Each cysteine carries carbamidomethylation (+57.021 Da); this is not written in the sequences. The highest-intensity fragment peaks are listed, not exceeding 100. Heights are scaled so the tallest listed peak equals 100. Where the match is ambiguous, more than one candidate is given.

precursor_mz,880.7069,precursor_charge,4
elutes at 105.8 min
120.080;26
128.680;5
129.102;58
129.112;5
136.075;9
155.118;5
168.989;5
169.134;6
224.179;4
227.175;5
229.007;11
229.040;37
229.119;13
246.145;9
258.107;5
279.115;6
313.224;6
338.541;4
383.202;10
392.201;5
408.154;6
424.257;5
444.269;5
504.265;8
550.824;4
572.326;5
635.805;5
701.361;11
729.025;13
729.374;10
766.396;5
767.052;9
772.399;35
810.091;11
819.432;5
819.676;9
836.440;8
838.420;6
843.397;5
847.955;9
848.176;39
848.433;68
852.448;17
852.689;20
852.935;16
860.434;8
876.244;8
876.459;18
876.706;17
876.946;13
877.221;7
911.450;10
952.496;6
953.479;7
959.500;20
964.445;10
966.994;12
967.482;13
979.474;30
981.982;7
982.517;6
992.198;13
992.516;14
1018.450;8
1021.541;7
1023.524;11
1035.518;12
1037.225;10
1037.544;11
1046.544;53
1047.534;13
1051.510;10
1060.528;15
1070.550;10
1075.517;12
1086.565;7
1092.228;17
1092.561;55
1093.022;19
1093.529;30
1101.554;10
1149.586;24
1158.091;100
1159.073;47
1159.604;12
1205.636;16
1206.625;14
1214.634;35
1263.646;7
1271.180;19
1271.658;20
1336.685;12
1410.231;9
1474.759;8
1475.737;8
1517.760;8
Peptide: KLAMQEFMILPVGAANFREAMRIGAEVYHNL
ID confidence: probable, 90%
Precursor mass error: -0.1 ppm
Cleavages seen: 11 of 30
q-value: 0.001
Source protein: Alpha-enolase (ENO1, P06733)
Residues: 162-192
Species: Homo sapiens
Order not shown by the fragments: K1-A3, P11-V27, N30-L31
Ion assignments: y2+ +NL = 246.15, y3+ +H = 383.20, y21++ = 1158.09, y21+++ = 772.40, y22++ +L = 1214.63, y22+++ = 810.09, y23++ +I = 1271.18, y24++ +M = 1336.69, y25++ +F = 1410.23, y26++ +E = 1474.76, b3+ +KLA = 313.22, b4+ +M = 444.27, b5+ +Q = 572.33, b6+ +E = 701.36, b7+ +F = 848.43, b8+ +M = 979.47, b9+ +I = 1092.56, b10+ +L = 1205.64, b27+++ = 992.20, b28+++ +Y = 1046.54, b29+++ +H = 1092.23, y2-NH3+ = 229.12, y19-NH3++ = 1051.51, y21-NH3++ = 1149.59, b2-H2O+ = 224.18, b9-NH3+ = 1075.52, precursor-NH3++++ = 876.46, IL internal = 227.18, QE internal = 258.11, FM internal = 279.12, FMI internal = 392.20, imm(F) = 120.08, imm(Y) = 136.08, precursor-NH3++++ 13C = 876.71

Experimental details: Taxon: Homo sapiens. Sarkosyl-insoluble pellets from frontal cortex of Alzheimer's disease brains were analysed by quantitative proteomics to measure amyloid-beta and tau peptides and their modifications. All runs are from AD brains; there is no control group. Conditions of this sample: material: frontal cortex; clinical group: Alzheimer's disease. Proteolysis was carried out with Lys-N. Run on Orbitrap Eclipse, fragmented with HCD.